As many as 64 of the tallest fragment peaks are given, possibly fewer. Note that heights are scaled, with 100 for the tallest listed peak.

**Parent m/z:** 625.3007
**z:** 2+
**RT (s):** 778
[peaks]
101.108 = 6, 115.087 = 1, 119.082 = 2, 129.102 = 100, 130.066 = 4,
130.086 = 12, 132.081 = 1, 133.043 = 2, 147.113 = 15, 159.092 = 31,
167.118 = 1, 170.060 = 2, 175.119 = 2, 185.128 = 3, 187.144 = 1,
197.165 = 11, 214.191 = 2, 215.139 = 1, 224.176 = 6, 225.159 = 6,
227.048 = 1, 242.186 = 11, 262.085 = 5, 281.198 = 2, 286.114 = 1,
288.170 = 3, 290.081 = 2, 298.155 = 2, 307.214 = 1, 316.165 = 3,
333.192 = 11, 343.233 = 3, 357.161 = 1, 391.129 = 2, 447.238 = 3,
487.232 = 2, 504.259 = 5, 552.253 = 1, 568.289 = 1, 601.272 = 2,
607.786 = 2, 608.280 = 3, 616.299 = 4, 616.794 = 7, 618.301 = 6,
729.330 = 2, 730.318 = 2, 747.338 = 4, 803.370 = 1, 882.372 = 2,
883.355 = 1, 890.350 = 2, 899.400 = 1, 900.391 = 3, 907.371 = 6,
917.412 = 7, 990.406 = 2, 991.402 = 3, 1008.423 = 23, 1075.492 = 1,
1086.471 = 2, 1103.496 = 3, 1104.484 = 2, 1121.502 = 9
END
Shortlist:
  KLTC[+57.0215]ENGNWK	very high, 99%
Modified residues: carbamidomethylation on C4; Monoisotopic mass: 1248.5921 Da; Mass error: -4.2 ppm; Share of listed intensity explained: 87%; Backbone bonds with an ion: 9 of 9; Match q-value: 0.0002; Order taken from the database: none
Labelled peaks: 147.113 = y1 +K; 333.192 = y2 +W; 447.238 = y3 +N; 504.259 = y4 +G; 618.301 = y5 +N; 747.338 = y6 +E; 907.371 = y7 +C[+57.0215]; 1008.423 = y8 +T; 1121.502 = y9 +L; 242.186 = b2 +KL; 343.233 = b3 +T; 803.370 = b7; 917.412 = b8 +N; 1103.496 = b9 +W; 552.253 = b9^2+; 129.102 = y1-H2O; 130.086 = y1-NH3; 316.165 = y2-NH3; 487.232 = y4-NH3; 601.272 = y5-NH3; 730.318 = y6-NH3; 890.350 = y7-NH3; 990.406 = y8-H2O; 991.402 = y8-NH3; 1104.484 = y9-NH3; 224.176 = b2-H2O; 225.159 = b2-NH3; 729.330 = b6-NH3; 899.400 = b8-H2O; 900.391 = b8-NH3; 1086.471 = b9-NH3; 101.108 = a1; 214.191 = a2; 1075.492 = a9; 616.299 = precursor-H2O^2+; 616.794 = precursor-NH3^2+; 187.144 = LT-CO internal; 215.139 = LT internal; 262.085 = TC[+57.0215] internal; 286.114 = NGN internal; 290.081 = C[+57.0215]E internal; 391.129 = TC[+57.0215]E internal; 133.043 = immonium C(cam); 159.092 = immonium W

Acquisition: Sample origin: Salmo salar. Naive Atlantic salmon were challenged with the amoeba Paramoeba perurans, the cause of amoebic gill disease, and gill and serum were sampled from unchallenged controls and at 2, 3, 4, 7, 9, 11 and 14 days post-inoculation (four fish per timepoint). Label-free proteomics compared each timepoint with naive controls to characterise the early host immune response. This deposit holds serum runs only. Experimental condition: material: blood serum. Proteolytic enzyme: trypsin. The spectra come from Q Exactive, and fragmentation was by HCD.